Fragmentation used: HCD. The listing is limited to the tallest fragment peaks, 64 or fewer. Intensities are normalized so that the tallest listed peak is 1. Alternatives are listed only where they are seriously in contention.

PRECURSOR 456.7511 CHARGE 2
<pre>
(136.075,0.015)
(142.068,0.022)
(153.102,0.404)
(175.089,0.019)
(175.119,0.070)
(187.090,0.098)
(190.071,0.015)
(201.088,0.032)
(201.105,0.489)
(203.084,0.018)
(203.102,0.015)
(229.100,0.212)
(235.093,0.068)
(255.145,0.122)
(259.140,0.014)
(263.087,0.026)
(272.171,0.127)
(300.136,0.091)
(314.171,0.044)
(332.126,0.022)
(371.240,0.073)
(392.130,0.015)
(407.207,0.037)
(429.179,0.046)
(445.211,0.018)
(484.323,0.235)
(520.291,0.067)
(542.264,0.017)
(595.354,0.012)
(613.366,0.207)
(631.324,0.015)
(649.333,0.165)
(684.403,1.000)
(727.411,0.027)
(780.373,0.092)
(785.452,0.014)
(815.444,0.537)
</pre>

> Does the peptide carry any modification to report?
No.

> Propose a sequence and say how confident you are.
PMAELVPR
Conf.: 99%

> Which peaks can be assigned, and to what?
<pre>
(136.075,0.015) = none
(142.068,0.022) = none
(153.102,0.404) = none
(175.089,0.019) = int MA-CO
(175.119,0.070) = y1
(187.090,0.098) = none
(190.071,0.015) = none
(201.088,0.032) = int AE
(201.105,0.489) = a2
(203.084,0.018) = int MA
(203.102,0.015) = none
(229.100,0.212) = b2
(235.093,0.068) = none
(255.145,0.122) = y2-NH3
(259.140,0.014) = none
(263.087,0.026) = none
(272.171,0.127) = y2
(300.136,0.091) = b3
(314.171,0.044) = int AEL
(332.126,0.022) = int MAE
(371.240,0.073) = y3
(392.130,0.015) = none
(407.207,0.037) = none
(429.179,0.046) = b4
(445.211,0.018) = int MAEL
(484.323,0.235) = y4
(520.291,0.067) = none
(542.264,0.017) = b5
(595.354,0.012) = y5-H2O
(613.366,0.207) = y5
(631.324,0.015) = none
(649.333,0.165) = none
(684.403,1.000) = y6
(727.411,0.027) = none
(780.373,0.092) = none
(785.452,0.014) = none
(815.444,0.537) = y7
</pre>

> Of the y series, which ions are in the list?
y1, y2, y3, y4, y5, y6 and y7.

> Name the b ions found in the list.
b2, b3, b4 and b5.

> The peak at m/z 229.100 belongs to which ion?
m/z 229.100 = b2; the first 2 residues (PM), charge 1+.

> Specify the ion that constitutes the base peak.
The peak at m/z 684.403 comes from y6, that is, the last 6 residues (AELVPR), charge 1+.